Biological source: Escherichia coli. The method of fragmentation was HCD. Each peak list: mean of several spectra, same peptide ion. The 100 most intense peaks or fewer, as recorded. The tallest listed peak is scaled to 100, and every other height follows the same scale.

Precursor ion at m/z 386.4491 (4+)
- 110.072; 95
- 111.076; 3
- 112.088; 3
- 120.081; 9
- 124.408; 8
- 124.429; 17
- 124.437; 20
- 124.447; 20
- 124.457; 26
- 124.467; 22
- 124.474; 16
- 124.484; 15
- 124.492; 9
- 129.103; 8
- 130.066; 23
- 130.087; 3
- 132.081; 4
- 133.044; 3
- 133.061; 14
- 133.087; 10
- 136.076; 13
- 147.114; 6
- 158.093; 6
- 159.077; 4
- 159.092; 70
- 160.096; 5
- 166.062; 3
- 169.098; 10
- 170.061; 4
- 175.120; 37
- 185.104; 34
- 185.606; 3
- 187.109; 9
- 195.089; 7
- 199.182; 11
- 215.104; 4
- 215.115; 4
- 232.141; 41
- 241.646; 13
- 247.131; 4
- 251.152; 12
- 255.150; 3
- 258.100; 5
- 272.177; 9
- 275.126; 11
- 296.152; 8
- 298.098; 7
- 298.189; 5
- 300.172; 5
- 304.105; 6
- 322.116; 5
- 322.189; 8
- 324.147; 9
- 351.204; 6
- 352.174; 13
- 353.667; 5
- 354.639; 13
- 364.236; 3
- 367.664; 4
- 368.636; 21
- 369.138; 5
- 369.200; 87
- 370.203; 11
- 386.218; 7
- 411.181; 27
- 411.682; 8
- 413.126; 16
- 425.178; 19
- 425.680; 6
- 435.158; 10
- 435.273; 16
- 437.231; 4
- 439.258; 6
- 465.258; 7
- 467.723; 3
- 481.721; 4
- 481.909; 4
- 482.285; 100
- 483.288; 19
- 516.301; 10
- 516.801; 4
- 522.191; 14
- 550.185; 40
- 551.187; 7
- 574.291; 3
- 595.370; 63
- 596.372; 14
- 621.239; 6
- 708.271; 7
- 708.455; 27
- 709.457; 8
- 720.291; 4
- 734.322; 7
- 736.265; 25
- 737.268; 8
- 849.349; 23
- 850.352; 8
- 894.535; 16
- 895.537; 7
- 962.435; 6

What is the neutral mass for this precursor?
(m/z − 1.00728) × 4 = 1541.767 Da.

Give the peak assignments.
175.12 y1, 232.14 y2, 369.20 y3, 185.10 y3(2+), 482.29 y4, 241.65 y4(2+), 595.37 y5, 298.19 y5(2+), 708.46 y6, 894.54 y7, 516.30 y8(2+), 481.91 y11(3+), 215.10 b2, 158.09 y1-17, 215.12 y2-17, 352.17 y3-17, 465.26 y4-17, 439.26 y7-17(2+), 187.11 a2, 195.09 internal HG, 247.13 internal HH-28, 251.15 internal LH, 272.18 internal WL-28, 275.13 internal HH, 296.15 internal HW-28, 298.10 internal C[Carbamidomethyl]H, 300.17 internal WL, 324.15 internal HW, 364.24 internal ILH, 413.13 internal DC[Carbamidomethyl]H, 435.16 internal C[Carbamidomethyl]HH, 437.23 internal HWL, 550.19 internal DC[Carbamidomethyl]HH, 574.29 internal HHWL, 621.24 internal C[Carbamidomethyl]HHW, 110.07 Imm-H, 112.09 Imm-R-17, 133.04 Imm-C(cam), 159.09 Imm-W, 111.08 Imm-H isotope, 160.10 Imm-W isotope, 185.61 y3(2+) isotope, 370.20 y3 isotope, 483.29 y4 isotope, 516.80 y8(2+) isotope, 551.19 internal DC[Carbamidomethyl]HH isotope, 596.37 y5 isotope, 709.46 y6 isotope, 895.54 y7 isotope

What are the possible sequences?
VDC[Carbamidomethyl]HHWLILHGR, 99%

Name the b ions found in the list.
b2.

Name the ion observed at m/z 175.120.
The ion at m/z 175.120 is y1, corresponding to the last residue (R), charge 1+.